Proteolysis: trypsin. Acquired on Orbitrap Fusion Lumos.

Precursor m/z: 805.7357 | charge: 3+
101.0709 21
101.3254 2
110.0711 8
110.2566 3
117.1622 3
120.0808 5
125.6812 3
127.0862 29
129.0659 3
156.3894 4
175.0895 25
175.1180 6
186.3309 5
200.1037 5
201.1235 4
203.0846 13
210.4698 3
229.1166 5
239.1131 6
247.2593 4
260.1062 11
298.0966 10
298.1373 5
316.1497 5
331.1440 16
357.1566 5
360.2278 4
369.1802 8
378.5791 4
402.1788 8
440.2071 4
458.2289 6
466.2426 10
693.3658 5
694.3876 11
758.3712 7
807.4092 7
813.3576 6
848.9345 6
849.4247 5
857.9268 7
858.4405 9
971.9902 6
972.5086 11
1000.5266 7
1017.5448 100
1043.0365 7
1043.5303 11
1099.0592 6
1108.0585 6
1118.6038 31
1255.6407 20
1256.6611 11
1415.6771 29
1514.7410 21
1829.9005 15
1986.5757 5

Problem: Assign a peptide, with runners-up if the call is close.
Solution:
1. AMQAALDSIVC[Carbamidomethyl]HTPLNNLGFSR [99%]

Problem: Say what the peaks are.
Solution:
y1 +R 175.1180
y4 +GFS 466.2426
y6 +NL 693.3658
y7 +N 807.4092
y9 +PL 1017.5448
y10 +T 1118.6038
y11 +H 1255.6407
y12 +C[Carbamidomethyl] 1415.6771
y13 +V 1514.7410
y15²⁺ +SI 857.9268
y16 +D 1829.9005
y17²⁺ +L 971.9902
y19²⁺ +AA 1043.0365
b2 +AM 203.0846
b3 +Q 331.1440
b4 +A 402.1788
b10 1000.5266
y15-H2O²⁺ 848.9345
y15-NH3²⁺ 849.4247
a2 175.0895
int(QA) 200.1037
int(SI) 201.1235
int(LD) 229.1166
int(HT) 239.1131
int(MQ) 260.1062
int(C[Carbamidomethyl]H) 298.0966
int(LDS-H2O) 298.1373
int(LDS) 316.1497
Imm-Q 101.0709
Imm-H 110.0711
Imm-F 120.0808
y19²⁺+i 1043.5303